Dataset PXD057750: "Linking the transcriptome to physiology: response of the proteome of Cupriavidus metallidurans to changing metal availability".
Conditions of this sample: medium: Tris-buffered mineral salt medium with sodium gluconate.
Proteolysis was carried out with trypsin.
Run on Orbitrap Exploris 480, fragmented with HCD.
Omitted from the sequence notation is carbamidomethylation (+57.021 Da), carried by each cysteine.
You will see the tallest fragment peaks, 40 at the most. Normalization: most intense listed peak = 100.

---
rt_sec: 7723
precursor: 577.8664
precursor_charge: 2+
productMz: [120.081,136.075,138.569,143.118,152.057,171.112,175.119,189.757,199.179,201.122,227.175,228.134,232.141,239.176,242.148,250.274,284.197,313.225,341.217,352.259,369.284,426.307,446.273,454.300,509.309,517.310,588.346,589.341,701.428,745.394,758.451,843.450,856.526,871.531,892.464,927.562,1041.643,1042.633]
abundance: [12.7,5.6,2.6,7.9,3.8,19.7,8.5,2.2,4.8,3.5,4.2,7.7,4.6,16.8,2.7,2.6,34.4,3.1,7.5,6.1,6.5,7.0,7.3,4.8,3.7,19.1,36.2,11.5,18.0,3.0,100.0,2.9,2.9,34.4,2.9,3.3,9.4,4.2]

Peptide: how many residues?
It has 12 residues.

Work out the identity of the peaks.
m/z 143.118: a2
m/z 171.112: b2
m/z 175.119: y1
m/z 199.179: int(LL-CO)
m/z 227.175: int(LL)
m/z 232.141: y2
m/z 242.148: int(GLA)
m/z 284.197: b3
m/z 341.217: int(GLLG)
m/z 426.307: a5
m/z 446.273: y4
m/z 454.300: b5
m/z 517.310: y5
m/z 588.346: y6
m/z 701.428: y7
m/z 758.451: y8
m/z 871.531: y9
m/z 1041.643: y11

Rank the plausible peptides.
- LGLLGLAATLGR 99%